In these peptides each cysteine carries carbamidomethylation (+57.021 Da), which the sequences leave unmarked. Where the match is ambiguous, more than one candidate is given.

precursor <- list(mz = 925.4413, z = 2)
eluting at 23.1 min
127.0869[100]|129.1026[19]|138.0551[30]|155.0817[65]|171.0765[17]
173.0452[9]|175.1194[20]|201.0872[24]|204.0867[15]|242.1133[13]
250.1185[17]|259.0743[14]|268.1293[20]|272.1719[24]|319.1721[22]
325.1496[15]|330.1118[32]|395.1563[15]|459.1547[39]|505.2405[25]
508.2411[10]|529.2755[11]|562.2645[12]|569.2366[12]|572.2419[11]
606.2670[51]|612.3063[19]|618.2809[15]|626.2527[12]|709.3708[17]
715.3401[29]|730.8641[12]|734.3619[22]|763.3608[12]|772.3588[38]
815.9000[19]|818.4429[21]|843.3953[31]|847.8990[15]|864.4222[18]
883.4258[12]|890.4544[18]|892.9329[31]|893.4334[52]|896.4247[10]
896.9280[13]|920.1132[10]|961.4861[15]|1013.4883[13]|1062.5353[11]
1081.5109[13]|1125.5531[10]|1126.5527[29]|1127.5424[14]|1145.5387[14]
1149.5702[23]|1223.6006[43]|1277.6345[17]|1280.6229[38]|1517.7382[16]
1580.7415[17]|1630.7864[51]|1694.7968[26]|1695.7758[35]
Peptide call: QMAEIQSTAGVKPSCSR
Reliability: probable, 90%
Runners-up: none found
PTMs: only the fixed ones
Calculated monoisotopic mass: 1848.8822 Da
Mass error: -7.7 ppm
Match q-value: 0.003
Source protein: Neurexin-1 (NRXN1, A0ABI7XL70)
Observed mass: 1848.868 Da
Fragment matches:
ion	m/z
y_1	175.1194
y_5	606.2670
y_6	734.3619
y_8	890.4544
y_9	961.4861
y_10	1062.5353
y_11	1149.5702
y_12	1277.6345

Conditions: The sample was obtained from Felis catus. Experimental condition: material: brain tissue; health: healthy. Digestion protease: trypsin. Acquisition: HCD on Q Exactive HF.